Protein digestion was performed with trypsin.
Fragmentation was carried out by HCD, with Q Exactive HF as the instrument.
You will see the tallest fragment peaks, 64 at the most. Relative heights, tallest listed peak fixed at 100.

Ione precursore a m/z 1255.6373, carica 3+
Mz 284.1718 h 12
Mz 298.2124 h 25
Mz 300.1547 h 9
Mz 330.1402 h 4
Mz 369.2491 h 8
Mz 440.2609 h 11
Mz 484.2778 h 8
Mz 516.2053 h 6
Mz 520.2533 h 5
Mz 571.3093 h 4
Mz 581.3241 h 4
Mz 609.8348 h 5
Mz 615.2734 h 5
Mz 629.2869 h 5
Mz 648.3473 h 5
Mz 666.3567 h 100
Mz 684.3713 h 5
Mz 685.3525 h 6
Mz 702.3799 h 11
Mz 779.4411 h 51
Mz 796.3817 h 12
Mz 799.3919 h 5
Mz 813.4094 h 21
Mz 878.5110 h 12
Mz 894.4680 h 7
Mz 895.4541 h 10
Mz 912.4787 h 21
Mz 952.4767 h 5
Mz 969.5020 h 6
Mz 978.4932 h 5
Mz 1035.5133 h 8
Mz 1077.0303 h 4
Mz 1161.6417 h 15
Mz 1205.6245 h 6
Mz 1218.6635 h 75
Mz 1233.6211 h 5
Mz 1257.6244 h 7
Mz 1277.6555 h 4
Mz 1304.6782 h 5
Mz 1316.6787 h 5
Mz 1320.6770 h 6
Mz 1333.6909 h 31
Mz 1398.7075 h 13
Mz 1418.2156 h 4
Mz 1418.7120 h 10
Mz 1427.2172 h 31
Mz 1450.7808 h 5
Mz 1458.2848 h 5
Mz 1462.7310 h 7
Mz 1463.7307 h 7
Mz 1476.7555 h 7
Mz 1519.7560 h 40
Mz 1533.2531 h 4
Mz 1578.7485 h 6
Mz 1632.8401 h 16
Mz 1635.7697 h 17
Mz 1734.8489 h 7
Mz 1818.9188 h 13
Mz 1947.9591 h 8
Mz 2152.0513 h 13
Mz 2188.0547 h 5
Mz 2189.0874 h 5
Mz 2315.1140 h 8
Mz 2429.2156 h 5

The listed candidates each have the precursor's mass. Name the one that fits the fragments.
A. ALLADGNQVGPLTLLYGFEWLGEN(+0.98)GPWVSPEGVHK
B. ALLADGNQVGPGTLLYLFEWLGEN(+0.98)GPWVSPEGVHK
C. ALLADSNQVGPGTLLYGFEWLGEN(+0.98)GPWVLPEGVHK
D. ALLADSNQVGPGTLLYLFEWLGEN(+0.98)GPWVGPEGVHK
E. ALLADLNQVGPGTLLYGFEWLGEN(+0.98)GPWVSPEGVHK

Answer: C, ALLADSNQVGPGTLLYGFEWLGEN(+0.98)GPWVLPEGVHK. A count of matched b and y ions gives 6 for A, 6 for B, 29 for C, 18 for D and 7 for E.

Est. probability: 0.99
Annotated peaks: 284.1718 is y2 +HK; 440.2609 is y4 +GV; 666.3567 is y6 +PE; 779.4411 is y7 +L; 878.5110 is y8 +V; 1161.6417 is y10 +PW; 581.3241 is y10++; 1218.6635 is y11 +G; 609.8348 is y11++; 1333.6909 is y12 +N(+0.98); 1462.7310 is y13 +E; 1519.7560 is y14 +G; 1632.8401 is y15 +L; 1818.9188 is y16 +W; 1947.9591 is y17 +E; 2152.0513 is y19 +GF; 2315.1140 is y20 +Y; 1398.7075 is y25++; 1427.2172 is y26++ +G; 1476.7555 is y27++ +V; 298.2124 is b3 +ALL; 369.2491 is b4 +A; 484.2778 is b5 +D; 571.3093 is b6 +S; 685.3525 is b7 +N; 813.4094 is b8 +Q; 912.4787 is b9 +V; 969.5020 is b10 +G; 1450.7808 is b15; 648.3473 is y6-H2O; 1418.2156 is y26-H2O++; 1418.7120 is y26-NH3++; 796.3817 is b8-NH3; 894.4680 is b9-H2O; 895.4541 is b9-NH3; 952.4767 is b10-NH3; 1320.6770 is b14-NH3; 300.1547 is int. LAD; 330.1402 is int. SNQ; 520.2533 is int. PEGVH; 1463.7307 is y13 isotope